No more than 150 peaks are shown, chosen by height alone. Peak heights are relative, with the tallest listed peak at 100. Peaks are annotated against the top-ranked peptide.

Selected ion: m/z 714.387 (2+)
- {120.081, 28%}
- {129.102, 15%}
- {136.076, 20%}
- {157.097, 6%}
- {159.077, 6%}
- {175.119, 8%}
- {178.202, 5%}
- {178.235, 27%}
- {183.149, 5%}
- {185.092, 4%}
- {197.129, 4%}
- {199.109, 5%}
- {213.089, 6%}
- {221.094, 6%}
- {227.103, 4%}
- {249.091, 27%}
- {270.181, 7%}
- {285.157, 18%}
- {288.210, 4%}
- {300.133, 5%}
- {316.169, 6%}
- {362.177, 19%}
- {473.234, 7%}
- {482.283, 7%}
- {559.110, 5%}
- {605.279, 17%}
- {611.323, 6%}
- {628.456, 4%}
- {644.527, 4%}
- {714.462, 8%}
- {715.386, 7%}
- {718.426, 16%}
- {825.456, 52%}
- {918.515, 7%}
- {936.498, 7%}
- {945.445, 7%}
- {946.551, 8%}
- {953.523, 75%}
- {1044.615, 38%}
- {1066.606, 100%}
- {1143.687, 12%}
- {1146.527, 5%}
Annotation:
- 175.119: y1
- 482.283: y4
- 611.323: y5
- 825.456: y7
- 953.523: y8
- 1066.606: y9
- 249.091: b2
- 362.177: b3
- 936.498: y8-NH3
- 185.092: b2-CH4SO
- 221.094: a2
Peptide call: M[+15.9949]TILQTLEGHLR
Confidence: 0.99
Modifications: oxidation on M1
Chemical formula: C61H106N18O19S
Calculated monoisotopic mass: 1426.7602 Da
Intensity explained: 50%
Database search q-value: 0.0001
Measured neutral mass: 1426.759 Da

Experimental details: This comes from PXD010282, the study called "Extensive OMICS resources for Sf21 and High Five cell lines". Species in the dataset: Spodoptera frugiperda and Trichoplusia ni. Recorded for this sample: strain: High Five; material: cells; extract: tryptic peptides, high pH reversed-phase prefractionated; method: MaxQuant Andromeda peak list, HCD FTMS. Proteolysis was carried out with trypsin. The software merged each recognised isotope cluster into one peak at charge 1.